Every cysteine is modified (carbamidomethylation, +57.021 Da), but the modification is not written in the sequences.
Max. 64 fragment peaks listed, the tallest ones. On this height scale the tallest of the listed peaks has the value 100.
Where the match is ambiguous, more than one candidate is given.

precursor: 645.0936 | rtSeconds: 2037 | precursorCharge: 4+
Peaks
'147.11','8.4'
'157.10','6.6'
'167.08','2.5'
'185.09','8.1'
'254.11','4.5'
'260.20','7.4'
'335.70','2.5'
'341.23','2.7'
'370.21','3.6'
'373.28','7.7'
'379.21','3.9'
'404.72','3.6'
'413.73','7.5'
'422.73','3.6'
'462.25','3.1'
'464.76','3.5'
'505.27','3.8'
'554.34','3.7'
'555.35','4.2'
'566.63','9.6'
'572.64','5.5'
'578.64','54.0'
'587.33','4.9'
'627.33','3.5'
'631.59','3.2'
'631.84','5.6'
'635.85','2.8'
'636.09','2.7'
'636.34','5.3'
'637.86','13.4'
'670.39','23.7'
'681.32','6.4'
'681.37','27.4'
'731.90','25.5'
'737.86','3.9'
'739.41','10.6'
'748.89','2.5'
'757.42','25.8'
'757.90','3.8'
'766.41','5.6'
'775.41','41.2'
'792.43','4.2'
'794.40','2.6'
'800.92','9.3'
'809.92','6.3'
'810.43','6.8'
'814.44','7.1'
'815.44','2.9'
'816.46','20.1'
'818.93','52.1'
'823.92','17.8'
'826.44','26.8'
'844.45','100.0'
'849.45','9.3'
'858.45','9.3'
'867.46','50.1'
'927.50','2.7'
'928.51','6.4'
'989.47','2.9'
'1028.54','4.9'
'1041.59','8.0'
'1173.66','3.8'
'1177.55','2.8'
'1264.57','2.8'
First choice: ALRLTDSSPSSTSTSNSQRLDILK
Probability correct: 99%
Formula: C106H185N33O41; Monoisotopic mass: 2576.3406 Da; Error: +1.8 ppm; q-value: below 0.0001; Protein's organism: Homo sapiens; Stretches of unproven order: L2-R3, L4-D6, S15-D21
Interpreted peaks: {"147.11": "y1", "157.10": "internal SP-CO", "167.08": "internal SP-H2O", "185.09": "internal SP", "260.20": "y2", "335.70": "b6^2", "341.23": "b3", "370.21": "b7-H2O^2", "373.28": "y3", "379.21": "b7^2", "413.73": "b8-H2O^2", "422.73": "b8^2", "462.25": "b9-H2O^2", "578.64": "y16^3", "587.33": "y10^2", "627.33": "y23^4", "637.86": "y11^2", "670.39": "b6", "681.37": "y12^2", "731.90": "y13^2", "737.86": "b15-NH3^2", "739.41": "b7-H2O", "757.42": "b7", "766.41": "y14-H2O^2", "775.41": "y14^2", "809.92": "y15-H2O^2", "810.43": "y15-H2O^2 13C", "816.46": "a8", "818.93": "y15^2", "826.44": "b8-H2O", "844.45": "b8", "858.45": "y16-H2O^2", "867.46": "y16^2", "1028.54": "b10", "1173.66": "y10"}

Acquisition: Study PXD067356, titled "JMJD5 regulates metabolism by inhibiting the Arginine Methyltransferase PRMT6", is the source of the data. The study covers Homo sapiens and Mus musculus. Experimental condition: genotype: JMJD5 wild type. Protease used: trypsin. The spectra come from Orbitrap Fusion Lumos, and fragmentation was by HCD.